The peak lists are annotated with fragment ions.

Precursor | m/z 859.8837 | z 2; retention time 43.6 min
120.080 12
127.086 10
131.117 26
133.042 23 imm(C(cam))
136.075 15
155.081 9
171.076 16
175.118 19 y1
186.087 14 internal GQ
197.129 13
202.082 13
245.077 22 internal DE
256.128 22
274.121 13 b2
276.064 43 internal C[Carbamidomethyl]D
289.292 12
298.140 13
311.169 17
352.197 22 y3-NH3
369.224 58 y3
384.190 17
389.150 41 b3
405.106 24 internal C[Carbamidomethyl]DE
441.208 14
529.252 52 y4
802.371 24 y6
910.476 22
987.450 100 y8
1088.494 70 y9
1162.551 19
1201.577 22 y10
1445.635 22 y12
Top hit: LC[Carbamidomethyl]DELTGQC[Carbamidomethyl]IC[Carbamidomethyl]PPR
Confidence: 99%
Formula: C69H115N21O24S3
Calculated mass: 1717.7586 Da
Mass error: -3.3 ppm
Cleavages seen: 9 of 13
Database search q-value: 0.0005
Species: Homo sapiens
Observed mass: 1717.753 Da
Residues the ladder does not order: L1-C2, G7-Q8, C9-I10

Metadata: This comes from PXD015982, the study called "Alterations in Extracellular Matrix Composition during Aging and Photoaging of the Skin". The sample material stems from Homo sapiens. The study examines how intrinsic aging and photoaging change the proteomic composition of the human dermal extracellular matrix. Skin from six donors in two groups (likely young and aged) was sampled at the hip, the inner arm (sun-protected) and the forearm (sun-exposed). Each sample was split into sequential cellular, soluble ECM and insoluble ECM fractions, which were analysed separately. The sample: material: skin, hip. The digesting enzyme was trypsin. Instrument = LTQ Orbitrap Velos.